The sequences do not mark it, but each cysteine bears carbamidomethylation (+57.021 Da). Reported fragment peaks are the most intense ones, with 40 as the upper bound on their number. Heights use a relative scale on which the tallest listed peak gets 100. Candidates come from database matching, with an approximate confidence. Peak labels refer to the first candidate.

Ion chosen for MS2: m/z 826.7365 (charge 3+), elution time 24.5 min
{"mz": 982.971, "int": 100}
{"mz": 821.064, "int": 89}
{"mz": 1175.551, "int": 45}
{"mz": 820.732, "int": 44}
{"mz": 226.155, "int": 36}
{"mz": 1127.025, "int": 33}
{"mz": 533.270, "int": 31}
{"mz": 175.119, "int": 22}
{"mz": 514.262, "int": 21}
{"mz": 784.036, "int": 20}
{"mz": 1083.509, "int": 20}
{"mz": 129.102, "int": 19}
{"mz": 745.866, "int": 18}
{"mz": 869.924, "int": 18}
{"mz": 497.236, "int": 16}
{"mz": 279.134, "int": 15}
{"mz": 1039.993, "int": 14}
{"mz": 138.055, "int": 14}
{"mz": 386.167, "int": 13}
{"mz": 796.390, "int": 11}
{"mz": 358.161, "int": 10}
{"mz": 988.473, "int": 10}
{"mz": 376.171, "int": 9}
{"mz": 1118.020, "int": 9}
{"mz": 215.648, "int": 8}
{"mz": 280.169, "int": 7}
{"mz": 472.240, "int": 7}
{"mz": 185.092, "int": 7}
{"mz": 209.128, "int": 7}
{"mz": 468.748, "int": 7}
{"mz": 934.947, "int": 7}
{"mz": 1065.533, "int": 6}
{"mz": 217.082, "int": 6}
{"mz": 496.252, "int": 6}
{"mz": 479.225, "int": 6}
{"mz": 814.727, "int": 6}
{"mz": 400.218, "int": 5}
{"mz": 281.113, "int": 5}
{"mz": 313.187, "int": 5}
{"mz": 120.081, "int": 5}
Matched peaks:
F immonium	120.081
y1	175.119
int PS	185.092
b2-NH3	209.128
y3(2+)	215.648
b2	226.155
y4(2+)	280.169
b3	313.187
int EEV	358.161
int PSSN	386.167
b4	400.218
y7(2+)	468.748
b5-H2O	496.252
b5-NH3	497.236
b5	514.262
y8(2+)	533.270
y12(2+)	745.866
y20(3+)	784.036
y13(2+)	796.390
p-H2O(3+)	820.732
p-NH3(3+)	821.064
y14(2+)	869.924
y16(2+)	982.971
b9	988.473
y17(2+)	1039.993
y8	1065.533
y18(2+)	1083.509
y19-H2O(2+)	1118.020
y19(2+)	1127.025
y20(2+)	1175.551
Peptide call: KPSSNPEFTPVNDETFEEVRR
Match confidence: 0.99
Modified residues: none
Elemental formula: C107H164N30O38
Bonds covered: 13 of 20
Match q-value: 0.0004

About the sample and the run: Sample organism: Legionella pneumophila. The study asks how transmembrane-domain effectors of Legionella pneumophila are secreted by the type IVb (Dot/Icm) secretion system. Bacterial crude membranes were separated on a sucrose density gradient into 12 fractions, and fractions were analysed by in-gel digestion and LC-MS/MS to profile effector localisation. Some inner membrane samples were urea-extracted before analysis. The protein sample was treated with trypsin for digestion. For these measurements the instrument was Q Exactive and fragmentation was done by HCD.